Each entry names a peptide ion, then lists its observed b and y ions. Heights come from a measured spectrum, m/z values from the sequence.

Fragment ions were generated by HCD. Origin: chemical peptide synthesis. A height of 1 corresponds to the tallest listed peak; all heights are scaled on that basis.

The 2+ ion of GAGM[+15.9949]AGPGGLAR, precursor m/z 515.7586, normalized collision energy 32
902.451 = 0.04 y10
845.430 = 0.02 y9
698.394 = 0.80 y8
627.357 = 1.00 y7
570.336 = 0.79 y6
487.248 = 0.01 y11^2
473.283 = 0.07 y5
461.181 = 0.03 b6
451.729 = 0.03 y10^2
423.219 = 0.06 y9^2
416.262 = 0.07 y4
404.160 = 0.07 b5
359.240 = 0.03 y3
333.123 = 0.17 b4
314.182 = 0.02 y7^2
285.672 = 0.08 y6^2
246.156 = 0.06 y2
186.087 = 0.21 b3
175.119 = 0.08 y1
129.066 = 0.05 b2

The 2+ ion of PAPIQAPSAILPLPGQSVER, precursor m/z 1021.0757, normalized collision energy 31
1776.001 = 0.01 y17
1662.917 = 0.09 y16
1534.859 = 0.24 y15
1463.822 = 1.00 y14
1366.769 = 0.06 y13
1279.737 = 0.05 y12
1269.757 = 0.03 b13
1208.700 = 0.15 y11
1095.616 = 0.30 y10
1059.620 = 0.08 b11
982.532 = 0.81 y9
946.536 = 0.08 b10
937.031 = 0.14 y18^2
885.479 = 0.03 y8
833.452 = 0.05 b9
831.962 = 0.01 y16^2
772.395 = 0.43 y7
767.933 = 0.02 y15^2
762.414 = 0.03 b8
732.414 = 0.04 y14^2
618.321 = 0.01 y5
578.330 = 0.71 b6
507.293 = 0.36 b5
490.262 = 0.10 y4
403.230 = 0.02 y3
379.234 = 0.29 b4
304.162 = 0.03 y2
266.150 = 0.26 b3
175.119 = 0.11 y1
169.097 = 0.27 b2

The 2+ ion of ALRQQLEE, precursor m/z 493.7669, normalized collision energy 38
839.473 = 0.17 b7
802.405 = 0.07 y6
710.431 = 0.27 b6
597.347 = 1.00 b5
469.288 = 0.26 b4
341.230 = 0.26 b3
299.177 = 0.11 b5^2
185.128 = 0.13 b2
148.060 = 0.45 y1

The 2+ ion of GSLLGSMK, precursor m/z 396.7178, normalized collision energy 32
648.375 = 0.25 y6
535.291 = 0.97 y5
422.207 = 1.00 y4
371.229 = 0.03 b4
365.185 = 0.16 y3
324.691 = 0.01 y6^2
278.153 = 0.28 y2
268.149 = 0.01 y5^2
258.145 = 0.25 b3
147.113 = 0.34 y1
145.061 = 0.15 b2

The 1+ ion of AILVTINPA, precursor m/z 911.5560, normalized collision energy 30
725.456 = 0.05 b7
611.413 = 0.07 b6
498.329 = 0.42 b5
397.281 = 0.28 b4
301.151 = 0.22 y3
298.213 = 1.00 b3
187.108 = 0.42 y2
185.128 = 0.24 b2

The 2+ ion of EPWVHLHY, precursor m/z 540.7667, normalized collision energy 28
899.452 = 0.19 b7
854.431 = 0.21 y6
762.393 = 0.03 b6
668.352 = 0.20 y5
569.283 = 0.58 y4
476.245 = 0.22 y7^2
450.230 = 0.20 b7^2
432.224 = 0.17 y3
427.719 = 0.28 y6^2
319.140 = 0.37 y2
227.103 = 0.07 b2
182.081 = 1.00 y1